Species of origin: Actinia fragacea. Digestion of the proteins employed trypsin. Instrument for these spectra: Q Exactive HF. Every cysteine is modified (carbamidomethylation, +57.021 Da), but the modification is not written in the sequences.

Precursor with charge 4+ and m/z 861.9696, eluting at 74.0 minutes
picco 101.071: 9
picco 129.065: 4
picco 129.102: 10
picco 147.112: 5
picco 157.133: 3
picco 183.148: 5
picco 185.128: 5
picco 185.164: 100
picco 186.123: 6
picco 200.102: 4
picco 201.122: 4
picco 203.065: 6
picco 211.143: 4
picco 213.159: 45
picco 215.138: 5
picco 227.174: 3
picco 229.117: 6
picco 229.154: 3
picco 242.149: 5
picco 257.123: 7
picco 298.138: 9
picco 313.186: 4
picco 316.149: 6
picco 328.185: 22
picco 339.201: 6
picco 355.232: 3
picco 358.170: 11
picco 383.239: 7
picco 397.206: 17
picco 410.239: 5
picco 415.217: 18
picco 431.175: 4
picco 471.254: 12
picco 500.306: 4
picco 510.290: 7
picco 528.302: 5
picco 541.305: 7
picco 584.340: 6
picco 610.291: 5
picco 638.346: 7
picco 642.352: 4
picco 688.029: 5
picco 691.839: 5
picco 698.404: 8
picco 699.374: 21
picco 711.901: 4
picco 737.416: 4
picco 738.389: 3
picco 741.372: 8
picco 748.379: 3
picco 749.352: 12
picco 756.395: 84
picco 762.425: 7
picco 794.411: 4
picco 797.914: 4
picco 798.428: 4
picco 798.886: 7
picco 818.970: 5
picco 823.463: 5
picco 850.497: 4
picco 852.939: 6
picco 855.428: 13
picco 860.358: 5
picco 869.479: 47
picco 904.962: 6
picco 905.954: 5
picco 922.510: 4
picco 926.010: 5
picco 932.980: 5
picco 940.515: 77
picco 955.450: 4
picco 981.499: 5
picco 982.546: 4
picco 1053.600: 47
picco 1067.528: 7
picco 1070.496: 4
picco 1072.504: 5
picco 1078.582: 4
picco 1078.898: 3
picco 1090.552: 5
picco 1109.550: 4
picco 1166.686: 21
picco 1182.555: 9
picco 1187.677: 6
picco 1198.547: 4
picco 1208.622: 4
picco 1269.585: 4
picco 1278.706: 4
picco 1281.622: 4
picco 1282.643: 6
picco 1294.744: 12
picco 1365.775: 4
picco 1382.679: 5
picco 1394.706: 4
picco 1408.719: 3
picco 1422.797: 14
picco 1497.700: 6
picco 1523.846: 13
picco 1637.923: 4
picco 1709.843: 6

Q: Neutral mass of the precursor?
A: 3443.849 Da = 4 × (m/z − 1.00728).

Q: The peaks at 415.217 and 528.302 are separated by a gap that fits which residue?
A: The difference is 113.085, which corresponds to leucine or isoleucine (L/I), residue mass 113.084.

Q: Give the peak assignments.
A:
| m/z | ion |
|---|---|
| 101.071 | immonium Q |
| 129.065 | int(GA) |
| 129.102 | y1-H2O |
| 147.112 | y1 |
| 157.133 | int(AL-CO) |
| 183.148 | int(PI-CO) |
| 185.128 | int(AL) |
| 185.164 | a2 |
| 186.123 | int(GK) |
| 200.102 | int(QA) |
| 201.122 | int(SI) |
| 203.065 | int(DS) |
| 211.143 | int(PI) |
| 213.159 | b2 |
| 215.138 | int(LT) |
| 227.174 | int(LI) |
| 229.117 | int(ID) |
| 229.154 | y2-NH3 |
| 242.149 | int(IQ) |
| 257.123 | int(GAQ) |
| 298.138 | int(IDS-H2O) |
| 313.186 | int(IQA) |
| 316.149 | int(IDS) |
| 328.185 | b3 |
| 339.201 | int(PIQ) |
| 355.232 | int(QLI) |
| 358.170 | int(TGAQ) |
| 383.239 | y3 |
| 397.206 | b4-H2O |
| 410.239 | int(PIQA) |
| 415.217 | b4 |
| 431.175 | int(DSID) |
| 500.306 | a5 |
| 510.290 | b5-H2O |
| 528.302 | b5 |
| 541.305 | y5 |
| 638.346 | int(PIQALD) |
| 642.352 | y6 |
| 699.374 | y7 |
| 711.901 | y15++ |
| 738.389 | y8-H2O |
| 741.372 | b14++ |
| 756.395 | y8 |
| 762.425 | y16++ |
| 797.914 | b15++ |
| 818.970 | y17++ |
| 855.428 | b16++ |
| 869.479 | y9 |
| 904.962 | b17++ |
| 922.510 | y10-H2O |
| 926.010 | y19++ |
| 940.515 | y10 |
| 1053.600 | y11 |
| 1072.504 | b10 |
| 1166.686 | y12 |
| 1282.643 | b12 |
| 1294.744 | y13 |
| 1365.775 | y14 |
| 1422.797 | y15 |
| 1523.846 | y16 |
| 1709.843 | b16 |

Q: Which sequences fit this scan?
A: VIDSIDDEGKPIQALDVLTGAQLIALGGTGTHVK (99%)